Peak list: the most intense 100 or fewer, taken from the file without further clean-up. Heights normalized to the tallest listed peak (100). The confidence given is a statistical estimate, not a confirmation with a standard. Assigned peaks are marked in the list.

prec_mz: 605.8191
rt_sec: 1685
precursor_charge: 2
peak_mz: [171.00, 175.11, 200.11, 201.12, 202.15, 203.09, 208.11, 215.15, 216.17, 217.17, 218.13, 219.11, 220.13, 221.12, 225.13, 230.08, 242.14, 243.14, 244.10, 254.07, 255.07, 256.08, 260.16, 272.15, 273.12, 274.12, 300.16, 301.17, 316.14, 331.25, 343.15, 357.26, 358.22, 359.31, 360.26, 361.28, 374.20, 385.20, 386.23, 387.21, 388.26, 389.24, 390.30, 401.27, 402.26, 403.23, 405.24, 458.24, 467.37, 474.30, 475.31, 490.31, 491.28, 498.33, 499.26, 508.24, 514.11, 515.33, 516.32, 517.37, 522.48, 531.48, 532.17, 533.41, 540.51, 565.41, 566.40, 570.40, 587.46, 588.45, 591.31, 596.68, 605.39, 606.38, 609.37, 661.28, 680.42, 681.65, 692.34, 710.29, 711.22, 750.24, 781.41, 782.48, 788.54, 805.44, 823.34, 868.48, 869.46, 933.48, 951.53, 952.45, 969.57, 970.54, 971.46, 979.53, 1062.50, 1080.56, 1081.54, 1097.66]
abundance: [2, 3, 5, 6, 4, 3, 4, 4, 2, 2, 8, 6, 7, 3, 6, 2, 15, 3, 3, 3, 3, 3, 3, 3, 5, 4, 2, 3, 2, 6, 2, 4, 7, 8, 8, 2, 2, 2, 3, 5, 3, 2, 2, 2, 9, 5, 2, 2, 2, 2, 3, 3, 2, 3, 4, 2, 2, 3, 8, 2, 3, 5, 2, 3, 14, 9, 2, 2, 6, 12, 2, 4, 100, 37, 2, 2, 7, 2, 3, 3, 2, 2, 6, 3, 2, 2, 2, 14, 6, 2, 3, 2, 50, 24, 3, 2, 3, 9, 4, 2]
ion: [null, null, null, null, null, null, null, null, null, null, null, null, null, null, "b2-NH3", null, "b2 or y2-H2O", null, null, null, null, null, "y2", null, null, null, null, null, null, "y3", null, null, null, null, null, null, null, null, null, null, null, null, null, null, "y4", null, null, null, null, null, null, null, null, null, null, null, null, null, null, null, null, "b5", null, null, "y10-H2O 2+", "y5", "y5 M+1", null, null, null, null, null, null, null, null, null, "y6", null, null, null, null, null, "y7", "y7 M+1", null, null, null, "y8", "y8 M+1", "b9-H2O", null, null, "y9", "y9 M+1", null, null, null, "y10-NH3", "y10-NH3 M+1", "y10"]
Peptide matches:
#1 IKTSTDYAALQ - 99%
Modified residues: none
Chemical formula: C53H87N13O19
Calculated monoisotopic mass: 1209.6241 Da
Share of listed intensity explained: 34%
Precursor neutral mass: 1209.624 Da
Peptide ends: one end was not made by the enzyme

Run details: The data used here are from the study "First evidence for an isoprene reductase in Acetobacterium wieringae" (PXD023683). Peptides were generated by digestion with trypsin. Instrument: Orbitrap Fusion Lumos (fragmentation by HCD). MS2 resolution: low (0.5 m/z tolerance).